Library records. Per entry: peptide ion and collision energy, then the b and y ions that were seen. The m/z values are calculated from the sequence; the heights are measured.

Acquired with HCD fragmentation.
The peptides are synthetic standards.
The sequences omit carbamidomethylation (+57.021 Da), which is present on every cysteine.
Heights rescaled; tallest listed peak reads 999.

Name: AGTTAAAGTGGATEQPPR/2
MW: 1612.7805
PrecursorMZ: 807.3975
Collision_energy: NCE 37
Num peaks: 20
129.066 22 b2
175.119 122 y1
230.114 68 b3
272.172 97 y2
331.161 60 b4
369.224 548 y3
402.198 74 b5
473.235 61 b6
497.283 315 y4
626.326 79 y5
727.373 83 y6
798.410 61 y7
855.432 151 y8
912.453 461 y9
1013.501 272 y10
1070.522 999 y11
1141.560 730 y12
1212.597 470 y13
1283.634 166 y14
1384.682 38 y15

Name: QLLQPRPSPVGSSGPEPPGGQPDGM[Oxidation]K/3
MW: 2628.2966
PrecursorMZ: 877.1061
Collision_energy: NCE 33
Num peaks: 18
147.113 80 y1
242.150 246 b2
351.170 164 y3
355.234 170 b3
451.705 135 y9^2
483.293 31 b4
500.232 999 y10^2
563.249 280 y5
641.790 43 y13^2
748.329 50 y7
805.351 85 y8
902.404 251 y9
999.456 716 y10
1074.013 82 y22^2
1260.706 49 b12
1347.738 72 b13
1404.759 138 b14
1630.855 125 b16

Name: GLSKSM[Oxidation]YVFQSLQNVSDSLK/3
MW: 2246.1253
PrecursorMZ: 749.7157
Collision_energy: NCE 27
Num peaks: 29
147.113 133 y1
171.113 129 b2
260.197 60 y2
347.229 142 y3
441.723 272 b8^2
445.733 116 y8^2
462.256 143 y4
502.275 77 y9^2
515.257 143 b9^2
549.288 475 y5
579.287 138 b10^2
609.820 63 y11^2
620.307 182 b6
622.803 282 b11^2
648.356 335 y6
683.354 47 y12^2
762.399 811 y7
783.371 490 b7
800.395 58 b14^2
849.930 106 b15^2
882.439 851 b8
890.458 999 y8
1003.542 363 y9
1029.507 275 b9
1090.574 858 y10
1157.566 154 b10
1218.632 245 y11
1357.682 76 b12
1365.701 232 y12

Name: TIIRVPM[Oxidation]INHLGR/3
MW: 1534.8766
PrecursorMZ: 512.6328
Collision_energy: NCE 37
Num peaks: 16
175.119 999 y1
215.139 474 b2
232.140 260 y2
241.645 246 y4^2
242.666 87 b4^2
292.200 87 b5^2
345.224 518 y3
477.253 136 y8^2
482.283 508 y4
484.324 253 b4
583.393 229 b5
596.326 650 y5
652.879 214 b11^2
661.380 483 y11^2
709.410 260 y6
827.481 197 b7

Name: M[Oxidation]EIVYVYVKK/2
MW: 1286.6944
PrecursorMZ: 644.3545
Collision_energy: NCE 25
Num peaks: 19
147.113 127 y1
275.208 193 y2
277.085 586 b2
374.276 82 y3
390.169 999 b3
449.773 12 y7^2
489.238 260 b4
506.315 62 y8^2
537.340 230 y4
570.837 12 y9^2
636.408 211 y5
652.301 101 b5
751.370 97 b6
799.471 672 y6
898.540 937 y7
914.433 70 b7
1011.624 520 y8
1013.501 59 b8
1140.666 74 y9

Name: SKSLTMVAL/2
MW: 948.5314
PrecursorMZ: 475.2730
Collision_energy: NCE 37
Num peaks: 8
132.102 999 y1
203.139 479 y2
216.134 131 b2
303.166 44 b3
416.250 66 b4
517.298 59 b5
648.339 261 b6
747.407 65 b7

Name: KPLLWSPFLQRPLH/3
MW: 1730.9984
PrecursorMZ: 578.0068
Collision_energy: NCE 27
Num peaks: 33
156.077 835 y1
226.155 214 b2
261.661 19 y4^2
325.690 56 y5^2
339.239 140 b3
363.221 35 b6^2
366.214 158 y3
382.232 171 y6^2
411.747 65 b7^2
452.323 235 b4
455.767 25 y7^2
485.281 43 b8^2
504.293 690 y8^2
522.315 197 y4
541.823 53 b9^2
547.809 405 y9^2
638.402 120 b5
640.849 463 y10^2
650.373 536 y5
683.903 149 b11^2
697.391 398 y11^2
725.434 440 b6
732.430 22 b12^2
753.933 385 y12^2
763.457 449 y6
788.972 864 b13^2
802.459 999 y13^2
910.526 140 y7
969.556 203 b8
1007.578 388 y8
1082.640 32 b9
1094.611 160 y9
1280.690 54 y10

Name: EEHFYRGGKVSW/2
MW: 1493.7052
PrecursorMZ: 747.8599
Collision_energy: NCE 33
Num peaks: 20
205.097 643 y1
292.129 923 y2
391.198 40 y3
396.151 767 b3
543.220 219 b4
552.765 572 b9^2
602.299 710 b10^2
618.817 849 y10^2
633.336 55 y6
645.815 477 b11^2
683.339 148 y11^2
789.437 189 y7
862.384 90 b6
952.500 662 y8
976.427 186 b8
1099.568 999 y9
1104.522 555 b9
1203.591 276 b10
1236.627 195 y10
1290.623 56 b11

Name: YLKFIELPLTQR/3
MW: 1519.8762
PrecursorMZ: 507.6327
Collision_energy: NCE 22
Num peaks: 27
175.119 6 y1
202.616 5 y3^2
277.155 27 b2
303.178 15 y2
307.685 999 y5^2
333.205 3 b5^2
364.227 70 y6^2
397.726 91 b6^2
404.225 128 y3
428.748 2 y7^2
454.268 108 b7^2
502.794 41 b8^2
517.309 103 y4
552.318 9 b4
559.336 7 b9^2
609.860 3 b10^2
614.362 690 y5
622.872 37 y10^2
665.402 24 b5
679.414 8 y11^2
727.446 27 y6
794.445 275 b6
856.489 5 y7
907.529 188 b7
1004.582 2 b8
1116.641 1 y9
1117.666 2 b9

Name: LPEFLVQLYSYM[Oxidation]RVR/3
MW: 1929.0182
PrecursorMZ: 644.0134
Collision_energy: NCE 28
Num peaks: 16
175.119 34 y1
211.144 192 b2
340.187 107 b3
414.213 12 y6^2
487.255 107 b4
495.745 34 y7^2
552.287 64 y8^2
616.316 235 y9^2
665.850 413 y10^2
699.408 19 b6
722.392 383 y11^2
795.927 936 y12^2
827.466 19 b7
860.448 999 y13^2
878.461 10 b14^2
908.974 602 y14^2

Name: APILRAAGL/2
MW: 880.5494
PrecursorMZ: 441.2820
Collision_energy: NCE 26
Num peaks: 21
132.102 41 y1
169.097 153 b2
189.123 65 y2
260.160 7 y3
276.187 5 b5^2
282.181 38 b3
311.705 32 b6^2
331.198 5 y4
347.224 23 b7^2
357.237 26 y7^2
375.735 13 b8^2
395.265 13 b4
405.763 999 y8^2
487.299 101 y5
551.366 23 b5
600.383 448 y6
622.404 32 b6
693.441 66 b7
713.467 504 y7
750.462 49 b8
810.520 112 y8